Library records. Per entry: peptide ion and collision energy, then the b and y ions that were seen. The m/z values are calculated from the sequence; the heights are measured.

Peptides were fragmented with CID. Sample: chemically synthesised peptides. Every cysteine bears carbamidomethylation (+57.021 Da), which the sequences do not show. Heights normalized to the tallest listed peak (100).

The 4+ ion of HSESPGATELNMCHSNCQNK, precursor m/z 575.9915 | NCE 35
m/z 195.11 (1) y3²⁺
m/z 221.09 (1) b4²⁺
m/z 225.10 (2) b2
m/z 261.16 (1) y2
m/z 269.62 (1) b5²⁺
m/z 275.13 (3) y4²⁺
m/z 296.46 (1) y7³⁺
m/z 298.13 (2) b6²⁺
m/z 332.15 (1) y5²⁺
m/z 333.65 (8) b7²⁺
m/z 354.14 (2) b3
m/z 384.17 (16) b8²⁺
m/z 389.21 (2) y3
m/z 393.49 (2) y9³⁺
m/z 431.50 (5) y10³⁺
m/z 441.17 (20) b4
m/z 444.19 (4) y7²⁺
m/z 448.69 (14) b9²⁺
m/z 469.20 (8) y11³⁺
m/z 505.23 (20) b10²⁺
m/z 512.21 (9) y12³⁺
m/z 517.88 (3) b14³⁺
m/z 524.21 (15) y8²⁺
m/z 538.23 (2) b5
m/z 545.89 (33) y13³⁺
m/z 546.89 (6) b15³⁺
m/z 549.24 (8) y4
m/z 569.57 (9) y14³⁺
m/z 588.58 (1) y15³⁺
m/z 589.73 (8) y9²⁺
m/z 595.25 (14) b6
m/z 620.93 (6) y16³⁺
m/z 627.77 (6) b12²⁺
m/z 638.25 (6) b17³⁺
m/z 646.75 (66) y10²⁺
m/z 663.29 (3) y5
m/z 666.28 (17) b7
m/z 680.94 (3) b18³⁺
m/z 703.29 (100) y11²⁺
m/z 707.79 (4) b13²⁺
m/z 750.32 (7) y6
m/z 767.81 (34) y12²⁺
m/z 776.32 (2) b14²⁺
m/z 818.34 (22) y13²⁺
m/z 819.84 (7) b15²⁺
m/z 853.86 (2) y14²⁺
m/z 882.37 (4) y15²⁺
m/z 887.38 (1) y7
m/z 896.37 (7) b9
m/z 956.87 (1) b17²⁺
m/z 974.41 (1) y17²⁺
m/z 1009.46 (1) b10
m/z 1020.90 (1) b18²⁺
m/z 1047.41 (1) y8
m/z 1292.49 (1) y10

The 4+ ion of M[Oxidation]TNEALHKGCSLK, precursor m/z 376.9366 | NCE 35
m/z 147.11 (3) y1
m/z 174.12 (1) y3²⁺
m/z 231.46 (1) y6³⁺
m/z 249.09 (6) b2
m/z 254.13 (1) y4²⁺
m/z 260.20 (1) y2
m/z 277.15 (21) y7³⁺
m/z 282.64 (2) y5²⁺
m/z 333.50 (1) b9³⁺
m/z 338.52 (79) y9³⁺
m/z 346.69 (6) y6²⁺
m/z 347.23 (18) y3
m/z 381.54 (10) y10³⁺
m/z 415.22 (100) y7²⁺
m/z 419.55 (87) y11³⁺
m/z 453.54 (94) b12³⁺
m/z 471.23 (1) b8²⁺
m/z 471.76 (45) y8²⁺
m/z 492.18 (14) b4
m/z 499.74 (4) b9²⁺
m/z 507.26 (21) y4
m/z 507.28 (21) y9²⁺
m/z 563.21 (9) b5
m/z 564.28 (8) y5
m/z 571.80 (10) y10²⁺
m/z 623.27 (1) b11²⁺
m/z 628.82 (3) y11²⁺
m/z 676.30 (1) b6
m/z 692.38 (2) y6
m/z 813.36 (1) b7
m/z 829.43 (1) y7
m/z 998.47 (1) b9

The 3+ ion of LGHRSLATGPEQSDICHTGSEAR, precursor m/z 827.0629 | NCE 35
m/z 246.16 (14) y2
m/z 276.16 (5) b5²⁺
m/z 308.17 (3) b3
m/z 375.20 (6) y3
m/z 447.25 (3) b9²⁺
m/z 459.20 (19) y8²⁺
m/z 462.23 (4) y4
m/z 464.27 (9) b4
m/z 495.78 (9) b10²⁺
m/z 515.74 (12) y9²⁺
m/z 519.25 (39) y5
m/z 551.30 (16) b5
m/z 560.30 (26) b11²⁺
m/z 573.25 (17) y10²⁺
m/z 616.77 (18) y11²⁺
m/z 620.30 (40) y6
m/z 624.33 (20) b12²⁺
m/z 664.39 (23) b6
m/z 667.84 (12) b13²⁺
m/z 725.36 (84) b14²⁺
m/z 735.43 (27) b7
m/z 745.32 (13) y13²⁺
m/z 757.36 (58) y7
m/z 781.90 (24) b15²⁺
m/z 836.47 (21) b8
m/z 861.92 (9) b16²⁺
m/z 893.50 (32) b9
m/z 917.39 (100) y8
m/z 930.44 (32) b17²⁺
m/z 964.94 (9) y18²⁺
m/z 980.97 (20) b18²⁺
m/z 990.55 (3) b10
m/z 1008.46 (17) y19²⁺
m/z 1009.48 (15) b19²⁺
m/z 1030.47 (18) y9
m/z 1086.51 (10) y20²⁺
m/z 1117.52 (83) b21²⁺
m/z 1119.59 (29) b11
m/z 1145.50 (19) y10
m/z 1153.03 (4) b22²⁺
m/z 1155.04 (1) y21²⁺
m/z 1183.55 (3) y22²⁺
m/z 1232.53 (29) y11
m/z 1247.65 (11) b12
m/z 1334.68 (2) b13
m/z 1360.59 (2) y12
m/z 1449.71 (26) b14
m/z 1562.79 (4) b15
m/z 1643.71 (2) y15

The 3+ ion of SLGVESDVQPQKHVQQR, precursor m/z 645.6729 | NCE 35
m/z 201.12 (3) b2
m/z 258.14 (4) b3
m/z 265.66 (1) y4²⁺
m/z 303.18 (1) y2
m/z 334.19 (1) y5²⁺
m/z 357.21 (3) b4
m/z 398.23 (1) y6²⁺
m/z 431.24 (1) y3
m/z 486.26 (2) b5
m/z 510.79 (6) y8²⁺
m/z 530.30 (1) y4
m/z 573.29 (2) b6
m/z 574.82 (1) y9²⁺
m/z 624.35 (4) y10²⁺
m/z 667.36 (1) y5
m/z 681.87 (6) y11²⁺
m/z 688.31 (1) b7
m/z 703.36 (1) b13²⁺
m/z 725.38 (25) y12²⁺
m/z 752.89 (1) b14²⁺
m/z 787.38 (1) b8
m/z 789.90 (30) y13²⁺
m/z 795.46 (1) y6
m/z 816.92 (1) b15²⁺
m/z 839.44 (10) y14²⁺
m/z 867.95 (100) y15²⁺
m/z 880.95 (1) b16²⁺
m/z 915.44 (1) b9
m/z 923.52 (1) y7
m/z 924.49 (1) y16²⁺
m/z 1012.49 (1) b10
m/z 1020.57 (1) y8
m/z 1140.55 (1) b11
m/z 1148.63 (1) y9
m/z 1268.65 (1) b12
m/z 1405.71 (1) b13
m/z 1504.78 (1) b14

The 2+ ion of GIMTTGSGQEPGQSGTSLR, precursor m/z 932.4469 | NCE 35
m/z 288.20 (1) y2
m/z 302.15 (1) b3
m/z 375.24 (3) y3
m/z 403.20 (2) b4
m/z 476.28 (1) y4
m/z 504.25 (3) b5
m/z 516.26 (2) y10²⁺
m/z 533.30 (6) y5
m/z 561.27 (1) b6
m/z 580.29 (1) y11²⁺
m/z 620.34 (13) y6
m/z 648.30 (3) b7
m/z 652.32 (1) y13²⁺
m/z 705.32 (2) b8
m/z 731.35 (7) y15²⁺
m/z 748.39 (5) y7
m/z 781.87 (9) y16²⁺
m/z 805.42 (4) y8
m/z 833.38 (6) b9
m/z 847.39 (14) y17²⁺
m/z 902.47 (100) y9
m/z 962.42 (22) b10
m/z 1031.51 (20) y10
m/z 1059.48 (4) b11
m/z 1116.50 (2) b12
m/z 1159.57 (4) y11
m/z 1216.59 (13) y12
m/z 1244.56 (8) b13
m/z 1303.62 (7) y13
m/z 1331.59 (4) b14
m/z 1360.65 (14) y14
m/z 1388.61 (1) b15
m/z 1461.69 (6) y15
m/z 1489.66 (1) b16
m/z 1562.74 (2) y16
m/z 1576.69 (1) b17
m/z 1689.77 (4) b18

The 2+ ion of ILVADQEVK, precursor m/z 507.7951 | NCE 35
m/z 147.11 (1) y1
m/z 227.18 (34) b2
m/z 246.18 (2) y2
m/z 252.14 (1) y4²⁺
m/z 326.24 (9) b3
m/z 345.18 (1) y6²⁺
m/z 375.22 (1) y3
m/z 394.71 (7) y7²⁺
m/z 397.28 (3) b4
m/z 451.25 (2) y8²⁺
m/z 503.28 (1) y4
m/z 512.31 (1) b5
m/z 618.31 (10) y5
m/z 640.37 (1) b6
m/z 689.35 (32) y6
m/z 769.41 (4) b7
m/z 788.41 (100) y7
m/z 868.48 (6) b8
m/z 901.50 (3) y8